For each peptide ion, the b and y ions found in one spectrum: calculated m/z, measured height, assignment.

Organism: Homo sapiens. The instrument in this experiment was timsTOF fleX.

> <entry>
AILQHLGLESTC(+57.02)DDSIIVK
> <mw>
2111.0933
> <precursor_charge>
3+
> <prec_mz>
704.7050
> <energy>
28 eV
m/z	height [%]	Ion
488.28	100.0	b9 2+
718.85	79.7	y13 2+
1163.64	64.8	b11
525.76	57.0	y9 2+
633.80	53.1	y11 2+
472.35	51.6	y4
1021.04	48.4	y18 2+
531.80	47.7	b10 2+
569.28	46.9	y10 2+
674.41	46.9	y6
559.38	46.1	y5
563.33	46.1	b5
964.49	46.1	y17 2+
975.56	46.1	b9
933.97	39.1	b17 2+
846.52	36.7	b8
949.47	35.9	y8
843.92	33.6	y15 2+
789.44	32.8	y7
1137.55	32.8	y10
475.24	28.1	y8 2+
733.44	28.1	b7
1050.51	26.6	y9
676.41	25.0	b6
1062.59	19.5	b10
426.27	8.6	b4
1266.59	8.6	y11

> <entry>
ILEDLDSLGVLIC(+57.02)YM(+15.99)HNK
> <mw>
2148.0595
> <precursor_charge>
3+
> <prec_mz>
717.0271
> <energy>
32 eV
m/z	height [%]	Ion
961.95	100.0	y16 2+
625.80	92.3	y10 2+
783.38	66.9	y13 2+
708.31	63.0	y5
356.22	58.0	b3
897.43	51.0	y15 2+
944.96	45.8	b16 2+
725.86	39.5	y12 2+
1193.58	39.5	y9
398.21	37.6	y3
1018.49	37.6	y17 2+
547.76	36.9	y8 2+
868.34	36.3	y6
597.29	33.8	y9 2+
1094.51	33.1	y8
839.92	30.6	y14 2+
682.35	29.9	y11 2+
981.43	27.4	y7
1055.56	26.8	b10
584.33	24.8	b5
1168.65	24.8	b11
491.22	21.7	y7 2+
471.24	13.4	b4
1281.73	13.4	b12
1363.69	13.4	y11
786.39	12.7	b7
956.49	11.5	b9
1250.60	5.7	y10

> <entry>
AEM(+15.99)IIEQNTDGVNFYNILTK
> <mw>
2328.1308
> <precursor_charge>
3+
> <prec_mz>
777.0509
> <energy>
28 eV
m/z	height [%]	Ion
556.31	100.0	y9 2+
751.43	72.3	y6
1283.66	67.3	y11
749.88	63.4	y13 2+
574.29	60.4	b5
831.39	60.4	b7
1218.53	57.4	b11
898.50	55.5	y7
1012.55	52.5	y8
1168.64	51.5	y10
1046.48	49.5	b9
588.37	43.6	y5
703.33	41.6	b6
506.78	40.6	y8 2+
474.33	39.6	y4
813.91	36.6	y14 2+
461.21	23.8	b4
1431.64	20.8	b13
945.43	18.8	b8
1161.51	8.9	b10
1317.60	8.9	b12

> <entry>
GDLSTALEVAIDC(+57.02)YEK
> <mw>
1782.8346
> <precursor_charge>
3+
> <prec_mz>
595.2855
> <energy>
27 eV
m/z	height [%]	Ion
827.36	100.0	y6
414.18	98.9	y6 2+
898.40	96.6	y7
499.24	93.2	y8 2+
806.40	85.2	y14 2+
714.28	76.1	y5
545.26	60.2	b6
886.45	60.2	b9
787.38	54.5	b8
1239.59	54.5	y10
655.82	53.4	y11 2+
599.25	51.1	y4
286.14	50.0	b3
1126.51	45.5	y9
706.34	44.3	y12 2+
957.49	29.5	b10
997.47	23.9	y8
658.34	22.7	b7

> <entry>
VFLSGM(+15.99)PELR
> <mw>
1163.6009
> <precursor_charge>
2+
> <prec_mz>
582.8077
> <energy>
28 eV
m/z	height [%]	Ion
718.36	100.0	y6
514.30	71.2	y4
748.37	65.1	b7
805.39	65.1	y7
661.33	59.1	y5
1065.54	36.4	y9
918.47	27.3	y8

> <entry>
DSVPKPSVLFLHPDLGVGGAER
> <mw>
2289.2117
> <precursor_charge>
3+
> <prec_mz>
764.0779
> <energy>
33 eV
m/z	height [%]	Ion
882.48	100.0	y17 2+
554.28	95.1	y11 2+
923.52	66.7	b9
995.05	66.7	y19 2+
946.52	62.9	y18 2+
645.33	61.7	y7
1183.67	59.3	b11
810.44	58.0	b8
740.90	55.6	y14 2+
873.44	53.1	y9
624.34	50.6	b6
489.24	48.1	y5
432.22	43.2	y4
833.95	39.5	y16 2+
1044.58	39.5	y20 2+
1107.55	39.5	y11
970.50	34.6	y10
1070.59	32.1	b10
901.50	24.7	b17 2+
758.42	17.3	y8
660.87	12.3	b12 2+

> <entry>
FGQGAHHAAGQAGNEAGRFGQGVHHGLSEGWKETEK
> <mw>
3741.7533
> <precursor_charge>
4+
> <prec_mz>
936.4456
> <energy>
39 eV
m/z	height [%]	Ion
932.93	100.0	b19 2+
717.32	83.7	b15 2+
700.84	76.9	y12 2+
598.27	53.0	b6
1263.62	48.7	y11
1400.68	47.0	y12
877.44	39.3	y7
506.25	35.0	y4
939.96	33.3	y17 2+
806.37	22.2	b8
877.41	7.7	b9

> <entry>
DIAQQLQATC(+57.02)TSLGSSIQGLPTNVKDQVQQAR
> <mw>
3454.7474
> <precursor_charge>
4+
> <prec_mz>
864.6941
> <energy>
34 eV
m/z	height [%]	Ion
777.42	100.0	y14 2+
1013.54	60.3	y19 2+
841.45	59.1	y15 2+
692.37	52.0	y12 2+
897.99	49.6	y16 2+
556.27	36.1	b5
1070.08	35.7	y20 2+
300.16	32.5	b3
868.45	31.3	b8
748.91	27.0	y13 2+
1244.13	26.6	y23 2+
502.27	26.2	y4
941.51	25.8	y17 2+
1113.60	25.0	y21 2+
972.52	22.6	y8
669.36	21.0	b6
797.42	19.8	b7
536.30	19.4	y9 2+
428.21	19.0	b4
969.50	17.9	b9
1164.12	17.9	y22 2+
1430.69	17.9	b13
1383.73	17.5	y12
1317.61	16.3	b12
985.03	14.7	y18 2+
601.34	10.3	y5
1071.59	7.9	y9
1230.58	3.6	b11

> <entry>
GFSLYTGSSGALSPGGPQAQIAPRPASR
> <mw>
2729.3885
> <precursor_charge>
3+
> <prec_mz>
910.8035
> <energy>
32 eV
m/z	height [%]	Ion
751.91	100.0	y15 2+
669.32	63.2	b6
377.72	61.8	y7 2+
851.97	60.4	y17 2+
568.28	59.7	b5
703.39	59.0	y14 2+
795.43	56.9	y16 2+
498.29	54.9	y9 2+
405.21	50.0	b4
1003.03	46.5	y21 2+
292.13	43.8	b3
1163.60	43.8	y24 2+
1028.47	43.1	b11
813.38	40.3	b8
726.35	38.2	b7
1031.54	34.0	y22 2+
1082.07	34.0	y23 2+
916.00	31.9	y19 2+
957.43	31.2	b10
887.49	27.8	y18 2+
1228.58	24.3	b13
1141.55	22.9	b12
900.41	6.2	b9

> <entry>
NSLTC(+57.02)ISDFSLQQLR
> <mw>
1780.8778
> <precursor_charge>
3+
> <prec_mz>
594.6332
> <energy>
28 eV
m/z	height [%]	Ion
576.24	100.0	b5
689.33	84.0	b6
891.50	78.7	y7
544.32	77.3	y4
744.44	72.0	y6
891.39	64.0	b8
657.40	44.0	y5
416.26	42.7	y3
1006.53	26.7	y8

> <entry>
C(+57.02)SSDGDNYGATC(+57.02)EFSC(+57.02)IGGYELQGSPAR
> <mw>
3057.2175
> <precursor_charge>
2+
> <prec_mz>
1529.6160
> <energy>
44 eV
m/z	height [%]	Ion
899.28	100.0	b8
1027.34	71.4	b10
343.21	62.8	y3
1134.55	34.3	y11
956.31	32.9	b9
736.22	17.1	b7

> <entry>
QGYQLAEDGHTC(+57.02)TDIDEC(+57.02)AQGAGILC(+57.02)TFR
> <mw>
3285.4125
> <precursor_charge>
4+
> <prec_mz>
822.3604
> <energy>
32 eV
m/z	height [%]	Ion
561.79	100.0	y10 2+
423.24	63.1	y3
497.76	57.5	y9 2+
994.51	51.8	y9
677.32	50.3	y12 2+
788.82	48.9	b14 2+
1082.93	46.1	b19 2+
866.46	44.0	y7
583.27	40.4	y4
1099.48	40.4	b10
696.35	36.9	y5
1210.99	36.9	b22 2+
1353.64	34.7	y12
809.43	33.3	y6
905.40	32.6	b8
680.78	30.5	b12 2+
349.15	29.1	b3
1047.41	29.1	b18 2+
1193.61	28.4	y11
1239.50	27.0	b23 2+
790.37	25.5	b7
292.14	21.3	y4 2+
1296.04	14.2	b24 2+
937.49	7.1	y8
1122.57	7.1	y10

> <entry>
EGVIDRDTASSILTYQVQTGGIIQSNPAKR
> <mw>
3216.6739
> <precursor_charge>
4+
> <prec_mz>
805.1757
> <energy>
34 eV
m/z	height [%]	Ion
734.92	100.0	y14 2+
685.38	61.6	y13 2+
1096.55	54.5	b21 2+
393.19	52.5	b7 2+
1244.61	46.5	b12
1140.65	41.4	y11
679.35	31.3	b13 2+
957.46	31.3	b9
798.94	27.3	y15 2+
931.00	23.2	y17 2+